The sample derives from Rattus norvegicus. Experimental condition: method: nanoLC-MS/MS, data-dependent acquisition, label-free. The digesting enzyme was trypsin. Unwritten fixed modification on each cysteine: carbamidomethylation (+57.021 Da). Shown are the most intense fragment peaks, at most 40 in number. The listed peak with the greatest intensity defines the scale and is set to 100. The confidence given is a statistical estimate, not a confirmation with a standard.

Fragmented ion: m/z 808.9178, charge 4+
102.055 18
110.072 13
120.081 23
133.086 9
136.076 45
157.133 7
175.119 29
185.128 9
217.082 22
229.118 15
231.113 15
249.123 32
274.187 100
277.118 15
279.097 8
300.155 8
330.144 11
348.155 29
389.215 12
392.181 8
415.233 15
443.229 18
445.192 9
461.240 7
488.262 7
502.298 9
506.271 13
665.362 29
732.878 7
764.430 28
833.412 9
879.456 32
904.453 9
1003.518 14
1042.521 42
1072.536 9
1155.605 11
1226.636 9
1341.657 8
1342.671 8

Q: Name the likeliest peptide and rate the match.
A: EFAIVPLHSAPTEAVSEIDALYDVYLDVR
Conf.: 99%
Other possibilities: -

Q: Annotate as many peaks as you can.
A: 175.12 = y1, 274.19 = y2, 389.22 = y3, 502.30 = y4, 665.36 = y5, 764.43 = y6, 879.46 = y7, 1042.52 = y8, 1155.61 = y9, 1226.64 = y10, 1341.66 = y11, 277.12 = b2, 348.16 = b3, 461.24 = b4, 330.14 = b3-H2O, 443.23 = b4-H2O, 102.06 = a1, 249.12 = a2, 157.13 = int(AI-CO), 185.13 = int(AI), 217.08 = int(SE), 229.12 = int(ID), 279.10 = int(YD), 300.16 = int(EAV), 392.18 = int(LYD), 445.19 = int(SEID), 506.27 = int(PLHSA), 110.07 = imm. H, 120.08 = imm. F, 136.08 = imm. Y, 1342.67 = y11 13C

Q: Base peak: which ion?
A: Peak at m/z 274.187, assigned y2: the last 2 residues (VR), charge 1+.

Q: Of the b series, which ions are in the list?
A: b2, b3 and b4.